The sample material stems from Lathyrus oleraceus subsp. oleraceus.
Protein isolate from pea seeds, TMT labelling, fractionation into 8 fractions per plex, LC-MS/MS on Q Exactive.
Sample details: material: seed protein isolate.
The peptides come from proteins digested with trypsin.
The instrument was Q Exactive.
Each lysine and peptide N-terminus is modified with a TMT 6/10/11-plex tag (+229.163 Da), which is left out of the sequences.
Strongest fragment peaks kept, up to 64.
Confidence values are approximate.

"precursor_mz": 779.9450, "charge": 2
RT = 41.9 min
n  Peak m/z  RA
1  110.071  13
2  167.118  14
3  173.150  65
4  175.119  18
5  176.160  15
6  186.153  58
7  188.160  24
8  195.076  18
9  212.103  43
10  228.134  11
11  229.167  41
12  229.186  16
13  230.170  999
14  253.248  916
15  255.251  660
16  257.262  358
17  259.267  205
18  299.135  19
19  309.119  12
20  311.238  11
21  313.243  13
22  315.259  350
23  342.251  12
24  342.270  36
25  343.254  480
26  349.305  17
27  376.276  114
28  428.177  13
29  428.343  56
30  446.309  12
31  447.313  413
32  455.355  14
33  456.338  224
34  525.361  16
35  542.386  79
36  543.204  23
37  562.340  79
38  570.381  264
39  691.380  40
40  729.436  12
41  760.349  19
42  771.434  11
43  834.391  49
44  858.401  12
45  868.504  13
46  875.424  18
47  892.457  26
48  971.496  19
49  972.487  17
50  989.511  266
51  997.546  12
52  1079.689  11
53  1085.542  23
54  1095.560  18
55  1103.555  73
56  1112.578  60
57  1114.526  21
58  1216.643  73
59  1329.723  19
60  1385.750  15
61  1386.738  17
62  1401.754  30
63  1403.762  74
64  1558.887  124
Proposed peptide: IINPNSEDAK
ID confidence: 0.99
Modifications: only the fixed ones
Chemical formula: C62[13C]8H117N15[15N]2O22
Theoretical neutral mass: 1557.8768 Da
Cleavages seen: 8 of 9
From protein: 26S proteasome regulatory subunit 7 (KIW84_045619, A0A9D4XKM9)
Location: 94-103
Taxon: Pisum sativum
Residues the ladder does not order: N5-S6
Peak labels: internal-NP 212.103; internal-IN 228.134; tag ion 230.170; internal-PNS 299.135; a1 315.259; b1 343.254; y1 376.276; internal-PNSE 428.177; a2 428.343; y2 447.313; b2 456.338; a3 542.386; internal-PNSED 543.204; y3 562.340; b3 570.381; y4 691.380; parent-NH3 2+ 771.434; b6 868.504; y6-NH3 875.424; y6 892.457; y7-H2O 971.496; y7-NH3 972.487; y7 989.511; b7 997.546; y8-H2O 1085.542; b8-NH3 1095.560; y8 1103.555; b8 1112.578; y9 1216.643; parent 1558.887